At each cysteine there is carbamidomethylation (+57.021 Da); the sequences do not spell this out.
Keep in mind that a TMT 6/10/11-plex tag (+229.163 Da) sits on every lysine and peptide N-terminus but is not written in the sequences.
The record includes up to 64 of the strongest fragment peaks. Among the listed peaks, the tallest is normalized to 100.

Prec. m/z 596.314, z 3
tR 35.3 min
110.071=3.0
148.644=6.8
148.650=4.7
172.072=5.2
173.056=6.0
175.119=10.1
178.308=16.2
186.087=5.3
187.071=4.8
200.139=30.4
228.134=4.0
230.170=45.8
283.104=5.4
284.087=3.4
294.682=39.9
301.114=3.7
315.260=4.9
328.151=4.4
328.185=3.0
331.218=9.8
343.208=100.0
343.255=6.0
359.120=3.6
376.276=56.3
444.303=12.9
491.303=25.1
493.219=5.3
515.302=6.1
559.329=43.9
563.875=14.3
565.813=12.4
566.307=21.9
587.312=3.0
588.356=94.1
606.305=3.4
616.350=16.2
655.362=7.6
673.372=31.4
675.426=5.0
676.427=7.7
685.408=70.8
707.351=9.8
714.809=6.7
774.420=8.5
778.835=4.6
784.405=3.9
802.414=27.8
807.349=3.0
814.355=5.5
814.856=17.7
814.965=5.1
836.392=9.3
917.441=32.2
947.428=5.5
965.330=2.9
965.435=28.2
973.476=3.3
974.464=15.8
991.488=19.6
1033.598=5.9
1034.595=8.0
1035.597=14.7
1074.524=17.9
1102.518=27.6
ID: TLDGGEDGQPPDK (high, 99%)
Observed mass: 1785.920 Da
Order taken from the database: none
Peak assignments: 173.056 is DG internal; 186.087 is GQ internal; 187.071 is GE internal; 230.170 is tag ion; 294.682 is y3++; 301.114 is DGQ internal; 331.218 is b1; 343.208 is y4++; 359.120 is DGGE internal; 376.276 is y1; 444.303 is b2; 491.303 is y2; 559.329 is b3; 588.356 is y3; 616.350 is b4; 655.362 is b5-H2O; 673.372 is b5; 685.408 is y4; 774.420 is a6; 784.405 is b6-H2O; 802.414 is b6; 917.441 is b7; 974.464 is b8; 1074.524 is a9; 1102.518 is b9

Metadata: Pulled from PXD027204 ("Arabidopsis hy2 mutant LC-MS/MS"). The sample was obtained from Arabidopsis thaliana. Recorded for this sample: strain: Col-4; material: seedlings; genotype: wild type; medium: half-strength Murashige and Skoog, 1% sucrose, agar; fraction: 5. Digestion enzyme: trypsin. Fragmentation was carried out by HCD, with Orbitrap Fusion Lumos as the instrument.